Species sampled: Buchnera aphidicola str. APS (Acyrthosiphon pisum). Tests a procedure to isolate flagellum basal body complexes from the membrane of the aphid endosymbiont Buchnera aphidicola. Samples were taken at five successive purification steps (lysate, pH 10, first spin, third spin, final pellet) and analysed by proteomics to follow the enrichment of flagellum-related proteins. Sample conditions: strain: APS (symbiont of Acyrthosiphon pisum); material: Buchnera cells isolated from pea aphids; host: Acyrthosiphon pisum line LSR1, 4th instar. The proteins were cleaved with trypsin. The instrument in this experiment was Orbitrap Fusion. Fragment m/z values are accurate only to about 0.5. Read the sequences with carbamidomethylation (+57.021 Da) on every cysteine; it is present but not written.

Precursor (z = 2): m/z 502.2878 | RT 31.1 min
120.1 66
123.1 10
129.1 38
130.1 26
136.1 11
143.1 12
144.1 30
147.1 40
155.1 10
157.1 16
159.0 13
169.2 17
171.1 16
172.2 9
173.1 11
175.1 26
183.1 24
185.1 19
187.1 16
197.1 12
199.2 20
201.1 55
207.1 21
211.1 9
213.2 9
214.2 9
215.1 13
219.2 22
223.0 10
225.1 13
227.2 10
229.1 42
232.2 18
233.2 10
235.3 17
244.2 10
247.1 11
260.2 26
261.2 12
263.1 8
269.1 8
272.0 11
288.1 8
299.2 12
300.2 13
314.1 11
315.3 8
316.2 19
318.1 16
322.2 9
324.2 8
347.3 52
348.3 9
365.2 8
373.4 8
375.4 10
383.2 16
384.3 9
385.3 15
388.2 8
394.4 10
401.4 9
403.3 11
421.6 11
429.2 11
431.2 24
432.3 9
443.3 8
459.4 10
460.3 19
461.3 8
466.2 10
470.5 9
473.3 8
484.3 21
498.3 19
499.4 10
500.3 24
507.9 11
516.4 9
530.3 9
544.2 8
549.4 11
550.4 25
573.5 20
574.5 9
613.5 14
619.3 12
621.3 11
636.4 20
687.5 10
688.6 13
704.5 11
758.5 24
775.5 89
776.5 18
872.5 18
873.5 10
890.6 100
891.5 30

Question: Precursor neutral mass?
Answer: 1002.561 Da, obtained as 2 × (m/z − 1.00728).

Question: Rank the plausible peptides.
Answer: IDSDLISIK
Confidence: very strong
Next best: none in contention

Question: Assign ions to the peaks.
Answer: y1-18 (129.1) | y1 (147.1) | a2 (201.1) | b2-18 (211.1) | b2 (229.1) | y2 (260.2) | a3 (288.1) | b3 (316.2) | y3 (347.3) | b4 (431.2) | b4 M+1 (432.3) | y4-17 (443.3) | y4 (460.3) | y4 M+1 (461.3) | b5 (544.2) | y5 (573.5) | y5 M+1 (574.5) | y7 (775.5) | y7 M+1 (776.5) | y8-18 (872.5) | y8 (890.6) | y8 M+1 (891.5)

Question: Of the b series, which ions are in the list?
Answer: b2, b3, b4 and b5.

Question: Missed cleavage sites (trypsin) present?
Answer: None.

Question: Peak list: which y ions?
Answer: y1, y2, y3, y4, y5, y7 and y8.